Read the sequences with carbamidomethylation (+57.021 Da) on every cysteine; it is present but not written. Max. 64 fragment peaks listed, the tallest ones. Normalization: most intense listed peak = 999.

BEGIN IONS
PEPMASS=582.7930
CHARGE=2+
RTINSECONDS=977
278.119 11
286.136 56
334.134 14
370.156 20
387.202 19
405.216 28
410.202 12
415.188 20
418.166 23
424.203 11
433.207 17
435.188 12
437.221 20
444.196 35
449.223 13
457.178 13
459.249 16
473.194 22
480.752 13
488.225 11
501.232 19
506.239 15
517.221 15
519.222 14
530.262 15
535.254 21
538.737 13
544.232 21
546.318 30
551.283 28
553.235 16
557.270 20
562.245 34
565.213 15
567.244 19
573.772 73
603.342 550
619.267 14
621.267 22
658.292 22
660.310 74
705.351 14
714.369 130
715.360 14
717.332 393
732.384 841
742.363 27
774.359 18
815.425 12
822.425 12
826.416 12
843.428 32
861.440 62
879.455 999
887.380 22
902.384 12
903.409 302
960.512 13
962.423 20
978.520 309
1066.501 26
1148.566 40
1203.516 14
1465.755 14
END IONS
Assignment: GEVFEGGQTIK
How sure: 99%
Monoisotopic mass: 1163.5823 Da | Error: -9.3 ppm | Bonds covered: 5 of 10 | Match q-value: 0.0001 | Stretches of unproven order: G1-E2, G7-K11
Peak assignments: 546.318 y5, 603.342 y6, 732.384 y7, 879.455 y8, 978.520 y9, 286.136 b3, 433.207 b4, 562.245 b5, 619.267 b6, 714.369 y7-H2O, 715.360 y7-NH3, 861.440 y8-H2O, 960.512 y9-H2O, 480.752 y9-H2O++, 415.188 b4-H2O, 544.232 b5-H2O, 658.292 b7-H2O, 887.380 b9-H2O

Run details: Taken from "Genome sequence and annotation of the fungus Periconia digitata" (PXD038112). The analysed material came from Periconia digitata. Protease: trypsin. Note that the instrument was timsTOF Pro.